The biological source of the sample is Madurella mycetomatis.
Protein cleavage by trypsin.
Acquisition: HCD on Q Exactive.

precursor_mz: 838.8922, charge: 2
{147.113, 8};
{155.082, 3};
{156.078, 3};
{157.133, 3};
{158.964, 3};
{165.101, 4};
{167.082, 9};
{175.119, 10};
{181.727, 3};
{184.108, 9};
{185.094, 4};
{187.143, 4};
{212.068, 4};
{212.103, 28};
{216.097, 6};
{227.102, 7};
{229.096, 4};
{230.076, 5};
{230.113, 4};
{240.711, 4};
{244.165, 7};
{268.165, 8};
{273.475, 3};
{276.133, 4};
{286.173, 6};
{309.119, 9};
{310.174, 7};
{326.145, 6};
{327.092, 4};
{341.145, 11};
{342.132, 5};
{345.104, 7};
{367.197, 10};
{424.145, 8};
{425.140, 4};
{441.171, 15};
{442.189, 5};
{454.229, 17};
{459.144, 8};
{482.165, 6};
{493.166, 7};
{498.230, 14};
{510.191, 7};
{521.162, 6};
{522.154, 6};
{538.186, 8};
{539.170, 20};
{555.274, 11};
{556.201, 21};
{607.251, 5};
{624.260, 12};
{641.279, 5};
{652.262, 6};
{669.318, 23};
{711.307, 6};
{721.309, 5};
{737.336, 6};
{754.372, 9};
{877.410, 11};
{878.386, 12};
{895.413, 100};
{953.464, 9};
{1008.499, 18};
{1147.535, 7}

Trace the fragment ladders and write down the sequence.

The 2+ precursor ion, m/z 838.8922, has neutral mass 1675.770 Da.

Reading the y ions from the C-terminus, with water plus a proton (19.018) as the start:
y1 147.113: +128.095 = K
y2 310.174: +163.061 = Y
y3 367.197: +57.023 = G
y4 454.229: +87.032 = S
y5 555.274: +101.045 = T
y6 669.318: +114.044 = N
y8 895.413: +226.095 = tentatively E + P, order unknown
y9 1008.499: +113.086 = L/I
Spacing between the final y ion and MH+: 668.28 = an unread stretch

Stepping through the b ions from the N-terminus, beginning from a proton (1.007):
b2 212.103: +211.096 = tentatively N + P, order unknown
b3 326.145: +114.042 = N
b4 441.171: +115.026 = D
b5 556.201: +115.030 = D

b 556.201 plus y 1008.499 differs from the neutral mass plus two protons by 113.08 = L/I

From these steps alone: <gap 211.096>NDDLL<gap 226.095>NTSGYK. L = Leu or Ile.

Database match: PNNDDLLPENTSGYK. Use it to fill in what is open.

PN accounts for the 211.096 gap (calc. 211.096).
PE accounts for the 226.095 gap (calc. 226.095).
Total: 1675.769 Da calculated, 1675.770 Da from the precursor.

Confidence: almost certain
Peak identities: y1 (147.11), y2 (310.17), y3 (367.20), y4 (454.23), y5 (555.27), y6 (669.32), y8 (895.41), y9 (1008.50), b2 (212.10), b3 (326.15), b4 (441.17), b5 (556.20), y8-H2O (877.41), y8-NH3 (878.39), b3-NH3 (309.12), b4-NH3 (424.15), b5-H2O (538.19), b5-NH3 (539.17), b6-NH3 (652.26), a2 (184.11), internal-NT (216.10), internal-PE (227.10), internal-ND (230.08), internal-PEN (341.15), internal-NDD (345.10), internal-PENT (442.19), internal-NNDD (459.14)